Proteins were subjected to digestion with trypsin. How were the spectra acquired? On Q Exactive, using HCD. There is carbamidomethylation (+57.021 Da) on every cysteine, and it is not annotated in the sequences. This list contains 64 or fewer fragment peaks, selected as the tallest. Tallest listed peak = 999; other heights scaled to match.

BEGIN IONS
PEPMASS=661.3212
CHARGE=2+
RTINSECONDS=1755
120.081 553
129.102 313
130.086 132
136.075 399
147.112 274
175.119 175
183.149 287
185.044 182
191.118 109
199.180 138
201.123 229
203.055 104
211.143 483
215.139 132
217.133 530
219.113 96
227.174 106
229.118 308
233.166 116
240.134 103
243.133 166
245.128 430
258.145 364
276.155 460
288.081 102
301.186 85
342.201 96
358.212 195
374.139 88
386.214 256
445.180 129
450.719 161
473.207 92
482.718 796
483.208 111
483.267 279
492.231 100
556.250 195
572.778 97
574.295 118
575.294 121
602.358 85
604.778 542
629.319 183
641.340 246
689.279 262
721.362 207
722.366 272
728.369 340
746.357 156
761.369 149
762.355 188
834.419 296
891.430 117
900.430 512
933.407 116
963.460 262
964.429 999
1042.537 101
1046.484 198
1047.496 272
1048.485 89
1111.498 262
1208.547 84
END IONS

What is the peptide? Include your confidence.
1. IPFPM[+15.9949]EVTDEK | 0.99

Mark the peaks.
Imm-F at 120.081, y1-H2O at 129.102, y1-NH3 at 130.086, y1 at 147.112, a2 at 183.149, b2 at 211.143, y2-H2O at 258.145, y2 at 276.155, b3 at 358.212, internal-PM[+15.9949]E at 374.139, y8-CH4SO(2+) at 450.719, internal-PM[+15.9949]EV at 473.207, y8(2+) at 482.718, y4 at 492.231, y9(2+) at 556.250, y10-CH4SO(2+) at 572.778, y10(2+) at 604.778, precursor-CH4SO(2+) at 629.319, internal-PM[+15.9949]EVTD at 689.279, y8-CH4SO at 900.430, y8 at 964.429, b9 at 1046.484, y9-CH4SO at 1047.496, y9 at 1111.498, y10 at 1208.547